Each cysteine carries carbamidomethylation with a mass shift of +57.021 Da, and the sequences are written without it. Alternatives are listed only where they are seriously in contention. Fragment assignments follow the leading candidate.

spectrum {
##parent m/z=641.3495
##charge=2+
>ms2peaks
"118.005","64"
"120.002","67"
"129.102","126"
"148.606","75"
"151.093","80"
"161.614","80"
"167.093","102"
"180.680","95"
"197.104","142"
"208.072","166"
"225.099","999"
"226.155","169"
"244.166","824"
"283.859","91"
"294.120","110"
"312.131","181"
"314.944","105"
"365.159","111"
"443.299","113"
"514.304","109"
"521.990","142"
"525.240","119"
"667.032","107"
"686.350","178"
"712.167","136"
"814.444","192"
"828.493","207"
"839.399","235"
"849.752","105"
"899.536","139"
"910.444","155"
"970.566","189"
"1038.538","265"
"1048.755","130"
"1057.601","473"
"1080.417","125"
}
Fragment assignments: y1-H2O 129.10, a2 197.10, b2 225.10, y2-H2O 226.16, y2 244.17, b3-H2O 294.12, b3 312.13, b4-H2O 365.16, y4 443.30, b6 525.24, y8 828.49, b9 839.40, y9 899.54, b10 910.44, y10 970.57, b11 1038.54, y11 1057.60
Interpretation: SHSAAAAKDAKPK (confident)
Calculated mass: 1280.6837 Da
Mass error: +0.6 ppm
Intensity explained: 68%
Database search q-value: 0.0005
From protein: Very long-chain specific acyl-CoA dehydrogenase, mitochondrial (acdh-12, Q19057)
Protein positions: 20-32
Precursor neutral mass: 1280.684 Da
Order taken from the database: S1-H2, A7-D9, P12-K13

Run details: Source organism: Caenorhabditis elegans. Sample details: strain: syp-4::ha(ie29); gfp::cosa-1(meIs8); genotype: HA-tagged SYP-4, GFP-tagged COSA-1; material: meiotic nuclei from germline; time: young adult (48 hours after L1); medium: peptone-enriched nematode growth medium with E. coli OP50; treatment: bait: anti-HA antibody (SYP-4::HA); extract: anti-HA immunoprecipitation, in-gel digestion. Peptides were produced with chymotrypsin as the protease.